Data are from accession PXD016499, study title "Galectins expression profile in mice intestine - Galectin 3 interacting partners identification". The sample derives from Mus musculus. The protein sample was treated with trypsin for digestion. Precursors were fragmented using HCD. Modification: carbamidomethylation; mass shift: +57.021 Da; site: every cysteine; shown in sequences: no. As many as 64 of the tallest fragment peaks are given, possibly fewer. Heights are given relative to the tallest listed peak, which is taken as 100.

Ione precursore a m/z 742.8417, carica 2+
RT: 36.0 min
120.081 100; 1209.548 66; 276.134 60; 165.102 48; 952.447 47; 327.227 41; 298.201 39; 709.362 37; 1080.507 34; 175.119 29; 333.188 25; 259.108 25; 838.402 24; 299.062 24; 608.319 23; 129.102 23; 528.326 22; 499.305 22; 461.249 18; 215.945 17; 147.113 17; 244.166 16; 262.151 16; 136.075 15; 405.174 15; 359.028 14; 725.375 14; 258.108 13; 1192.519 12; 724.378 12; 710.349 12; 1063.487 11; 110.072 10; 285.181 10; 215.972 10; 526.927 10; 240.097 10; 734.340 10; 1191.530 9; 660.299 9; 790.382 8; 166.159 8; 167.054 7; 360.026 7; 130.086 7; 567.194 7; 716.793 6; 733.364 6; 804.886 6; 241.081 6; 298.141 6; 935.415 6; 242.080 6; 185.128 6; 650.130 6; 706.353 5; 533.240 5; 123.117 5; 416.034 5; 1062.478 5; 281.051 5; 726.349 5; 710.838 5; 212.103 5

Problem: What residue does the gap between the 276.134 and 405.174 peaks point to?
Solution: Observed difference: 129.040. Matching residue: glutamate (E). Residue mass: 129.043.

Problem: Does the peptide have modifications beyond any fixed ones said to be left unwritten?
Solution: No, there is none to report.

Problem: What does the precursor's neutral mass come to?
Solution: Multiplying (m/z − 1.00728) by 2 gives a neutral mass of 1483.669 Da.

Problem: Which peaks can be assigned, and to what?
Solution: y1+ = 175.12, y2+ = 262.15, y3+ = 333.19, y4+ = 461.25, y5+ = 608.32, y6+ = 709.36, y7+ = 838.40, y8+ = 952.45, y9+ = 1080.51, y10+ = 1209.55, b2+ = 276.13, b3+ = 405.17, b4+ = 533.24, y8-NH3+ = 935.42, y9-NH3+ = 1063.49, y10-H2O+ = 1191.53, y10-NH3+ = 1192.52, y11-H2O++ = 660.30, b2-NH3+ = 259.11, internal-QE-H2O = 240.10, internal-QE = 258.11, F immonium = 120.08

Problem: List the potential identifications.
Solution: FQEQNETFQASR
Confidence: very high